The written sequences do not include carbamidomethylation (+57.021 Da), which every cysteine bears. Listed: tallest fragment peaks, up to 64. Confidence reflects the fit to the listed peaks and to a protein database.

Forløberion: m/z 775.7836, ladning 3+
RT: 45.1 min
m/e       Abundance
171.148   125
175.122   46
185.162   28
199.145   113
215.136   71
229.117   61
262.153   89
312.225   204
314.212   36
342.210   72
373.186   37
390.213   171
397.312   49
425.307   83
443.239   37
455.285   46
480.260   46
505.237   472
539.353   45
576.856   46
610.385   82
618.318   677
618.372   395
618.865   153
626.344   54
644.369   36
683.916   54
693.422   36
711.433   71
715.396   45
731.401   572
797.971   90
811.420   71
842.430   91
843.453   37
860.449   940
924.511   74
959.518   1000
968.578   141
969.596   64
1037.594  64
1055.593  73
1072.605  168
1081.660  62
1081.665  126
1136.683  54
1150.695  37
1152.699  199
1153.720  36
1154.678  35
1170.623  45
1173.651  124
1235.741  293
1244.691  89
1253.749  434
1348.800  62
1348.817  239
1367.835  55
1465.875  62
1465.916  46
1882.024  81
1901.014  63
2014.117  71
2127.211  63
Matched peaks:
171.148	a_2
175.122	y_1
199.145	b_2
229.117	internal VE
262.153	y_2
312.225	b_3
373.186	y_3-NH3
390.213	y_3
425.307	b_4
455.285	internal IVEI
480.260	y_8^2
505.237	y_4
539.353	b_5
576.856	b_11^2
610.385	b_6
618.318	y_5
618.372	b_12-H2O^2
618.865	b_12-NH3^2
683.916	b_13^2
693.422	b_7-H2O
711.433	b_7
731.401	y_6
797.971	b_15^2
842.430	y_7-H2O
860.449	y_7
959.518	y_8
968.578	b_9
1055.593	y_9-NH3
1072.605	y_9
1081.660	b_10
1152.699	b_11
1173.651	y_10
1235.741	b_12-H2O
1244.691	y_11
1253.749	b_12
1348.817	b_13-H2O
1465.916	b_14
1901.014	y_17
2014.117	y_18
2127.211	y_19
Candidate: VVLINATKELATIVEIIDQSR - 99%
Calculated monoisotopic mass: 2324.3315 Da
Error: -1.1 ppm
Share of listed intensity explained: 85%
Bond coverage: 18 of 20
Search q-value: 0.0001
Neutral mass: 2324.329 Da
Order not fixed by the main ion series: K8-E9

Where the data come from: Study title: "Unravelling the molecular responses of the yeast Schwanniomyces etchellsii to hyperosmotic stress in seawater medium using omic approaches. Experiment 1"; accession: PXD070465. The sample: organism: Schwanniomyces etchellsii; strain: CECT 11406; material: yeast cells. Proteolytic enzyme: trypsin. Acquisition was done on TripleTOF 6600+.